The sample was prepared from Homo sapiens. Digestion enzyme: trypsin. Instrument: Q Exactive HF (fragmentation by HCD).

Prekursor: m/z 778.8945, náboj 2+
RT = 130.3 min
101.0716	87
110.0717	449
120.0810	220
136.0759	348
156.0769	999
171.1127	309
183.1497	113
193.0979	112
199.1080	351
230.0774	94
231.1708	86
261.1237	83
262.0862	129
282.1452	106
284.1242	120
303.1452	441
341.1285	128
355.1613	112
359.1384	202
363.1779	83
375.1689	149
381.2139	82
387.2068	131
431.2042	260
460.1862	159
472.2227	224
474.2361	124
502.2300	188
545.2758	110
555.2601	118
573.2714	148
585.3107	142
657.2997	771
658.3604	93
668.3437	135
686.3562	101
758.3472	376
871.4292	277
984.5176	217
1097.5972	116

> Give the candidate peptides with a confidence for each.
{"TPTC[Carbamidomethyl]LLLTPEGAFH": "99%"}

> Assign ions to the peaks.
110.0717 (imm(H)) | 120.0810 (imm(F)) | 156.0769 (y1) | 171.1127 (a2) | 199.1080 (b2) | 262.0862 (int. TC[Carbamidomethyl]) | 282.1452 (b3-H2O) | 284.1242 (int. PEG) | 303.1452 (y2) | 341.1285 (int. PTC[Carbamidomethyl]-H2O) | 355.1613 (int. PEGA) | 359.1384 (int. PTC[Carbamidomethyl]) | 375.1689 (int. TC[Carbamidomethyl]L) | 387.2068 (int. C[Carbamidomethyl]LL) | 431.2042 (y4) | 460.1862 (b4) | 472.2227 (int. PTC[Carbamidomethyl]L) | 502.2300 (int. PEGAF) | 545.2758 (a5) | 555.2601 (b5-H2O) | 573.2714 (b5) | 585.3107 (int. PTC[Carbamidomethyl]LL) | 657.2997 (y6) | 658.3604 (a6) | 668.3437 (b6-H2O) | 686.3562 (b6) | 758.3472 (y7) | 871.4292 (y8) | 984.5176 (y9) | 1097.5972 (y10)

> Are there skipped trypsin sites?
The peptide contains none.

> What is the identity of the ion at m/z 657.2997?
That's y6 at m/z 657.2997, in other words the last 6 residues (PEGAFH), charge 1+.

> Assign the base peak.
The peak at m/z 156.0769 is the ion y1, which here means the last residue (H), charge 1+.

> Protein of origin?
Heat shock 70 kDa protein 12B (HSPA12B, Q96MM6), residues 103 to 116.